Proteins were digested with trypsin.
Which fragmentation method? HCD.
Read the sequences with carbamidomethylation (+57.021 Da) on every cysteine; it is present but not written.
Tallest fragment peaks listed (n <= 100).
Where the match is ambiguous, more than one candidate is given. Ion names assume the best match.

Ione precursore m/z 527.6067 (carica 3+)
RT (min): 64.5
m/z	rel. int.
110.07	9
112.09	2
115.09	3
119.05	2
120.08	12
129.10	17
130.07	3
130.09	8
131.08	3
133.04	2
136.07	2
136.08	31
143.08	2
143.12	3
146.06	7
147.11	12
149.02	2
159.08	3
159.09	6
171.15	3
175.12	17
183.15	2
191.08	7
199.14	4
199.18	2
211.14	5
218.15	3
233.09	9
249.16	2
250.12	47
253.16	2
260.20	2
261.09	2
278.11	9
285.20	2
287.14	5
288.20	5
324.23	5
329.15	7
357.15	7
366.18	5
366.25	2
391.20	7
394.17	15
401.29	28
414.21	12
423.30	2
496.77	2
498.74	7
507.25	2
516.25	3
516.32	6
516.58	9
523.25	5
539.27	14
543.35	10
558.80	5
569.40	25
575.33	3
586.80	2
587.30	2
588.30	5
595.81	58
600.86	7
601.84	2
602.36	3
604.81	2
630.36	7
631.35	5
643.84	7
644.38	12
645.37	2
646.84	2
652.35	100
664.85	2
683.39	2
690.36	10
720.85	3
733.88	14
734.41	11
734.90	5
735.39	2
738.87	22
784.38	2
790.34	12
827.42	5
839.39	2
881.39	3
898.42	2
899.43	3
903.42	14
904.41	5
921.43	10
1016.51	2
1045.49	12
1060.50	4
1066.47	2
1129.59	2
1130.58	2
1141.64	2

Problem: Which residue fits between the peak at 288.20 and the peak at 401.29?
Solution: The observed gap, 113.09, agrees with the residue mass of leucine or isoleucine (L/I), 113.08.

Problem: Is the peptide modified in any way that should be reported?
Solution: No, nothing to report.

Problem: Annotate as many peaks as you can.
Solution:
175.12	y1 +R
288.20	y2 +L
401.29	y3 +L
516.32	y4 +D
630.36	y5 +N
921.43	y7 +MC
539.27	y8 2+ +R
595.81	y9 2+ +L
652.35	y10 2+ +L
733.88	y11 2+ +Y
278.11	b2 +NY
391.20	b3 +L
903.42	y7-H2O
904.41	y7-NH3
1060.50	y8-NH3
586.80	y9-H2O 2+
587.30	y9-NH3 2+
643.84	y10-NH3 2+
261.09	b2-NH3
250.12	a2
112.09	imm(R-NH3)
133.04	imm(C(cam))
136.08	imm(Y)

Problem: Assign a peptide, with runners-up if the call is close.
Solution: NYLLRMCNDLLR - 0.99

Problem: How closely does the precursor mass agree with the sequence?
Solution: Taking 527.6060 as the calculated m/z, the error equals +1.2 ppm.

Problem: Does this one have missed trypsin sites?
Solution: Yes: after R5 (1 in all).

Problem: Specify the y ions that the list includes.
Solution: y1, y2, y3, y4, y5, y7, y8, y9, y10 and y11.

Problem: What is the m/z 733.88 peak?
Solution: It is y11 2+ at m/z 733.88: the last 11 residues (YLLRMCNDLLR), charge 2+.